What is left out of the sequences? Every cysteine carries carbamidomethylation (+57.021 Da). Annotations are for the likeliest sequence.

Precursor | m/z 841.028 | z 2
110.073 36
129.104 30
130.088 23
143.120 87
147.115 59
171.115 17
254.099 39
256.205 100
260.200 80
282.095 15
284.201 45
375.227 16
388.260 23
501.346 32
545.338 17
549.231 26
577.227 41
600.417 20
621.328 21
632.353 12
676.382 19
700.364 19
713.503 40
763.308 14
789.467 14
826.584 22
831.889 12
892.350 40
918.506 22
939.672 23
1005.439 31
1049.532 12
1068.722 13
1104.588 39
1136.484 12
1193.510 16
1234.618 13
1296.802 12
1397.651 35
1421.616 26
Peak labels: 147.115 = y1 | 260.200 = y2 | 388.260 = y3 | 501.346 = y4 | 600.417 = y5 | 713.503 = y6 | 826.584 = y7 | 939.672 = y8 | 1068.722 = y9 | 1296.802 = y11 | 171.115 = b2 | 284.201 = b3 | 129.104 = y1-H2O | 130.088 = y1-NH3 | 143.120 = a2 | 256.205 = a3
Proposed peptide: IGLTNNELILVIQLK, 99%
Chemical formula: C77H137N19O22; Calculated mass: 1680.0186 Da; Intensity explained: 53%; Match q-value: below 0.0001; Neutral mass: 1680.041 Da

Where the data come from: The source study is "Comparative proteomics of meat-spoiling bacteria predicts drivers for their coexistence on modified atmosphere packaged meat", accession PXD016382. Sample conditions: material: bacterial cells; medium: meat simulation medium; time: exponential growth phase. The peptides result from digestion with trypsin. Peptides were fragmented with HCD and the spectra were recorded on Q Exactive HF-X.